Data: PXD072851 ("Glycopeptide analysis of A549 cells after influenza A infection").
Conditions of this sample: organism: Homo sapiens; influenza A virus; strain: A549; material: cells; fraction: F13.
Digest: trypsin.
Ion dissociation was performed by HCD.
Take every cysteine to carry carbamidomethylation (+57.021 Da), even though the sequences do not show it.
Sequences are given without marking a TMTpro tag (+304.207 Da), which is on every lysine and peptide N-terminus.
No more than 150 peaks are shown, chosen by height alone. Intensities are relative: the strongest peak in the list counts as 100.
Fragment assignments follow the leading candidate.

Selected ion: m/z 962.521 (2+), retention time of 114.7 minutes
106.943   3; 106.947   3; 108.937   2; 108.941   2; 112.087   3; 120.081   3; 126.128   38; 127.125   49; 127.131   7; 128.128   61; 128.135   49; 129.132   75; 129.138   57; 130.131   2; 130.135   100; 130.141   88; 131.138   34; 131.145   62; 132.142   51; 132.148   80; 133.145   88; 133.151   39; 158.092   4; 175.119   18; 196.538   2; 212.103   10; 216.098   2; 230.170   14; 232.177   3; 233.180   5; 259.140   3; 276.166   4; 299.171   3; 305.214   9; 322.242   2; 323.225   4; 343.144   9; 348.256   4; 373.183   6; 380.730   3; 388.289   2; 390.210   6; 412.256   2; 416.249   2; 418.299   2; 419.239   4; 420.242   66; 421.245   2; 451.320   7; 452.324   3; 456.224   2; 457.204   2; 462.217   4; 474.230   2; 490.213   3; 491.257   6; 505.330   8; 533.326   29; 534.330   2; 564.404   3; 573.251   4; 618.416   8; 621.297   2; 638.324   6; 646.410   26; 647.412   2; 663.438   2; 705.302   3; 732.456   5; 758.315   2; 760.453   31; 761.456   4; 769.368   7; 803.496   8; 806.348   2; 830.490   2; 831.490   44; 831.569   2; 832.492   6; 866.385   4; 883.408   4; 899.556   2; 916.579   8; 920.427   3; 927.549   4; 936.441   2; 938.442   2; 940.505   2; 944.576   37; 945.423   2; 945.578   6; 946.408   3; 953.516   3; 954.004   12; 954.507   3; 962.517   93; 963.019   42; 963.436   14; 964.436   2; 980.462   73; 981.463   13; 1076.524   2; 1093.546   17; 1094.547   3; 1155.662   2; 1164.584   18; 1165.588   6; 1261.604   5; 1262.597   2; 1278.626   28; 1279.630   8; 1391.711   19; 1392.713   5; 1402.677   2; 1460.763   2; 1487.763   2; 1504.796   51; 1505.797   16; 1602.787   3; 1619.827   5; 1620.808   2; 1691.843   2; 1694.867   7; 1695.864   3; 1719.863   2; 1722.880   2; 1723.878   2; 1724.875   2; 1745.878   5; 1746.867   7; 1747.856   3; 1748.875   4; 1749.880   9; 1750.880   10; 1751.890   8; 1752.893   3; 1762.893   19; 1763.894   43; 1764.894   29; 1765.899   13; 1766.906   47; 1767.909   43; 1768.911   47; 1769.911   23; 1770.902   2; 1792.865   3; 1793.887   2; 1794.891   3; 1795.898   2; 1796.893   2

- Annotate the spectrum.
  m/z 175.119: y1 +R
m/z 276.166: y2 +T
m/z 390.210: y3 +N
m/z 491.257: y4 +T
m/z 638.324: y5 +F
m/z 769.368: y6 +M
m/z 883.408: y7 +N
m/z 980.462: y8 +P
m/z 1093.546: y9 +L
m/z 1164.584: y10 +A
m/z 1278.626: y11 +N
m/z 1391.711: y12 +L
m/z 1504.796: y13 +L
m/z 420.242: b1 +D
m/z 533.326: b2 +L
m/z 646.410: b3 +L
m/z 760.453: b4 +N
m/z 831.490: b5 +A
m/z 944.576: b6 +L
m/z 1155.662: b8 +PN
m/z 158.092: y1-NH3
m/z 259.140: y2-NH3
m/z 373.183: y3-NH3
m/z 474.230: y4-NH3
m/z 621.297: y5-NH3
m/z 866.385: y7-NH3
m/z 1076.524: y9-NH3
m/z 1261.604: y11-NH3
m/z 1487.763: y13-NH3
m/z 927.549: b6-NH3
m/z 505.330: a2
m/z 618.416: a3
m/z 732.456: a4
m/z 803.496: a5
m/z 916.579: a6
m/z 953.516: parent-H2O++
m/z 954.004: parent-NH3++
m/z 962.517: parent++
m/z 212.103: internal-PN
m/z 216.098: internal-TN
m/z 299.171: internal-LNA
m/z 343.144: internal-PNM
m/z 412.256: internal-LLNA
m/z 490.213: internal-PNMF
m/z 705.302: internal-PNMFTN
m/z 112.087: immonium R-NH3
m/z 120.081: immonium F
m/z 305.214: cleaved tag
m/z 126.128: tag reporter
m/z 127.125: tag reporter
m/z 127.131: tag reporter
m/z 128.128: tag reporter
m/z 128.135: tag reporter
m/z 129.132: tag reporter
m/z 129.138: tag reporter
m/z 130.131: tag reporter
m/z 130.135: tag reporter
m/z 130.141: tag reporter
m/z 131.138: tag reporter
m/z 131.145: tag reporter
m/z 132.142: tag reporter
m/z 132.148: tag reporter
m/z 133.145: tag reporter
m/z 133.151: tag reporter
m/z 421.245: b1 isotope
m/z 534.330: b2 isotope
m/z 647.412: b3 isotope
m/z 761.456: b4 isotope
m/z 832.492: b5 isotope
m/z 945.578: b6 isotope
m/z 954.507: parent-NH3++ isotope
m/z 963.019: parent++ isotope
m/z 981.463: y8 isotope
m/z 1094.547: y9 isotope
m/z 1165.588: y10 isotope
m/z 1262.597: y11-NH3 isotope
m/z 1279.630: y11 isotope
m/z 1392.713: y12 isotope
m/z 1505.797: y13 isotope

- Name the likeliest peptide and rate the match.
  DLLNALPNMFTNTR
Estimated confidence: almost certain
Close rivals: nothing close

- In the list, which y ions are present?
  y1, y2, y3, y4, y5, y6, y7, y8, y9, y10, y11, y12 and y13.

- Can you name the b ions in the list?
  b1, b2, b3, b4, b5, b6 and b8.